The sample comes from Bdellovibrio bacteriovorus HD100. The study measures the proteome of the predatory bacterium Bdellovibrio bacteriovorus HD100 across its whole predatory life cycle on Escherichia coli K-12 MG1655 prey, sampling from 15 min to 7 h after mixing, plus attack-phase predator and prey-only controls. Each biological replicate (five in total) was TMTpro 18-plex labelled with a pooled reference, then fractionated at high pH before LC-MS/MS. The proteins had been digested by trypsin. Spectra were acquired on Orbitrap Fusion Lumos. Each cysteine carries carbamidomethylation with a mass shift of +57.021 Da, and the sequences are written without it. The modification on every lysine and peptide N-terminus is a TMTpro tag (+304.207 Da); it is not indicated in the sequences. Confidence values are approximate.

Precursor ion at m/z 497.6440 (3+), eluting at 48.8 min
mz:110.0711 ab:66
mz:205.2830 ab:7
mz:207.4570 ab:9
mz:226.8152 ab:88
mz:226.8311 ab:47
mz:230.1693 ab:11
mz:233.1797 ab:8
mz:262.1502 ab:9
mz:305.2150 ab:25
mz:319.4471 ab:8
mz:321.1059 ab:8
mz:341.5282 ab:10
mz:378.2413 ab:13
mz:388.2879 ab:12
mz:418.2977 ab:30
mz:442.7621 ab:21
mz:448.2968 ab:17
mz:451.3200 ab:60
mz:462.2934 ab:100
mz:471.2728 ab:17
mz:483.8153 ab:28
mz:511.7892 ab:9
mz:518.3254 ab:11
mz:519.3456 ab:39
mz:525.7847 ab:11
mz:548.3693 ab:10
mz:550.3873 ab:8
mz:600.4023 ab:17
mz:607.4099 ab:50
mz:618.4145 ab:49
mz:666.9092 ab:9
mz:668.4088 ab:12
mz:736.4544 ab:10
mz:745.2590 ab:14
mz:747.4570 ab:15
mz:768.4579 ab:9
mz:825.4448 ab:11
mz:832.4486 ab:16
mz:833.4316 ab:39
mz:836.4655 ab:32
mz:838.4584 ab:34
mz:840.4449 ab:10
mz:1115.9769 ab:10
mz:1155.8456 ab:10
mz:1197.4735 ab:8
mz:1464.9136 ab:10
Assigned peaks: 110.07: immonium H, 305.22: cleaved tag, 378.24: b4++, 418.30: b1+, 442.76: b5++, 451.32: y1+, 471.27: b6++, 519.35: b2+, 550.39: y2+, 600.40: b3-H2O+, 607.41: y3+, 618.41: b3+, 736.45: y4+
Plausible peptides:
* LTVHEGVK: 0.99
Modified residues: only the fixed ones
Mass error: -0.8 ppm
Share of listed intensity explained: 39%
Cleavages seen: 7 of 7
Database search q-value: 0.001
Taxon: Bdellovibrio bacteriovorus